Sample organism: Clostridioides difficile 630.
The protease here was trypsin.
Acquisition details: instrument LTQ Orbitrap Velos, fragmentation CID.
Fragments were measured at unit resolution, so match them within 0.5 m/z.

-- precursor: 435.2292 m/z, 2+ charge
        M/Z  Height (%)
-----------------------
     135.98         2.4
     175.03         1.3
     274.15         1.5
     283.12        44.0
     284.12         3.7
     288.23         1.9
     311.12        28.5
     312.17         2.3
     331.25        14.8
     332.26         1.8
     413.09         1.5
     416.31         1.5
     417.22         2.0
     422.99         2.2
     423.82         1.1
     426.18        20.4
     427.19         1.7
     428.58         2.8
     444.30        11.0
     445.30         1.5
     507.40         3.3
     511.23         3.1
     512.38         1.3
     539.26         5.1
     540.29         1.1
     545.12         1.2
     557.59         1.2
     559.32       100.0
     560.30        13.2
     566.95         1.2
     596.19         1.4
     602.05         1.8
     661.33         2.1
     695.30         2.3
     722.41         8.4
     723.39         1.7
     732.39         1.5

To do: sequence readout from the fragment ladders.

The precursor appears at m/z 435.2292 with charge 2+; its neutral mass is 868.444 Da.

For the y series, read from the C-terminus and start from water plus a proton (19.018):
y 331.25: +312.23 = perhaps R + R
y 444.30: +113.05 = L/I
y 559.32: +115.02 = D
y 722.41: +163.09 = Y
Step from the last y ion to MH+: 147.04 = F

Reading from the N-terminal end, the b series starts at a proton (1.007):
b2 311.12: +310.11 = possibly F + Y, or M(+15.99) + Y
b3 426.18: +115.06 = D
b4 539.26: +113.08 = L/I
b 695.30: +156.04 = possibly R, or G + V
Step from the final b ion to the whole peptide (MH+ - H2O): 156.14 = R

Partial sequence: FYDL[156.04 Da]R. Mass does not tell L from I, so L stands for either.

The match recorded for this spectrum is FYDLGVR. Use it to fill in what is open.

The gap of 156.04 is GV, calculated 156.090.
Calculated mass 868.444 Da; observed 868.444 Da.

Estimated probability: 0.99
Annotated peaks:
immonium Y 135.98
a2+ 283.12
b2+ 311.12
y3+ 331.25
b3+ 426.18
b3+ iso1 427.19
y4+ 444.30
y4+ iso1 445.30
a4+ 511.23
b4+ 539.26
b4+ iso1 540.29
y5+ 559.32
y5+ iso1 560.30
b6+ 695.30
y6+ 722.41
y6+ iso1 723.39